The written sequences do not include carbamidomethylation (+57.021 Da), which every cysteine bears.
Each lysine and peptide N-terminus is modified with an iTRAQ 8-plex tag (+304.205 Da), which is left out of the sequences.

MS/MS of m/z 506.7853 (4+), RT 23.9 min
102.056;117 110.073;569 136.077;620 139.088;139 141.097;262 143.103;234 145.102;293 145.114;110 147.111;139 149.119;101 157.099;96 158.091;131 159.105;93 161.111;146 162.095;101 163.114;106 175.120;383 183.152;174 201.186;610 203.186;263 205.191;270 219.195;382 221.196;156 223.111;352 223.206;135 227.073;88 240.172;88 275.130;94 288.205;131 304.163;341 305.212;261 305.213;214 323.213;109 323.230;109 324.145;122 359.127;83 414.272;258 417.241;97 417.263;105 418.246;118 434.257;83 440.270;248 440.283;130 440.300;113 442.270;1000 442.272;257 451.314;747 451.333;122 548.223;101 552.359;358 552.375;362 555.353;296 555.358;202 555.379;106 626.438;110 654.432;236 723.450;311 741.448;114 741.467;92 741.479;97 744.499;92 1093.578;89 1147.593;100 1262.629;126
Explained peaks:
y1: 451.314
y2: 552.359
b1: 442.272
b2: 555.358
b3: 654.432
b4: 741.448
b7: 1147.593
b8: 1262.629
y4-H2O: 744.499
b4-H2O: 723.450
a1: 414.272
a3: 626.438
imm. H: 110.073
imm. Y: 136.077
intact tag: 305.212
Putative IDs:
- HLVSYQDDPLTK (almost certain, 99%)
Molecular formula: C77[13C]14H146N22[15N]2O27
Calculated monoisotopic mass: 2023.1200 Da
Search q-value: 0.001
From protein: Signal transducer and activator of transcription (STAT2, A0ABI7ZXY7)
Species: Felis catus
Order not shown by the fragments: Y5-D7, P9-L10

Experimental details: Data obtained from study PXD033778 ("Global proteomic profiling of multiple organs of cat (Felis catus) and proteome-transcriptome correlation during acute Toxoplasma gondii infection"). The sample is from Felis catus. Peptides were generated by digestion with trypsin. The instrument used was TripleTOF 5600.